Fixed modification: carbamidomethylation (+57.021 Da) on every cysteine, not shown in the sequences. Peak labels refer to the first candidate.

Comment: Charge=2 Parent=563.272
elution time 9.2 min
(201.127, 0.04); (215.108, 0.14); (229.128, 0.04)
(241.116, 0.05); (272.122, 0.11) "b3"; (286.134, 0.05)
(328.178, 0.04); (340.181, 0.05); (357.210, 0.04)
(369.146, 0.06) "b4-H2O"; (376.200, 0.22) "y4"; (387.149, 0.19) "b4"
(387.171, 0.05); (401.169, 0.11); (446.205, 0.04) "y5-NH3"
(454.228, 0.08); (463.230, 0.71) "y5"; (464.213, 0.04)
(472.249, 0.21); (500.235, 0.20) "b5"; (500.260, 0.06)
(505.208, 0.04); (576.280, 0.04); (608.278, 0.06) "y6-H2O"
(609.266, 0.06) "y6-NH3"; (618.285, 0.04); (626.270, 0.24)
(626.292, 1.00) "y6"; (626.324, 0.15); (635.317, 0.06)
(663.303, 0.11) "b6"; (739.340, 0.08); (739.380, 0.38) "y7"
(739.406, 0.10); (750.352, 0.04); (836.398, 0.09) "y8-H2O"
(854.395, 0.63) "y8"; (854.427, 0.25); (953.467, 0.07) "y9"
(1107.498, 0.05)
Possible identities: {"GDVDLYSGSGR": "90%"}
PTMs: none
Theoretical neutral mass: 1124.5098 Da
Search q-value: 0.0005

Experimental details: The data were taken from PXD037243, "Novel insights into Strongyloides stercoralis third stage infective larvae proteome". In terms of species, the sample is from Strongyloides stercoralis. The sample: material: infective third-stage larvae (iL3); time: 3 days agar plate culture; extract: RapiGest SF in TEAB lysate, tryptic digest. For digestion, trypsin was used. Mass spectrometer: TripleTOF 5600.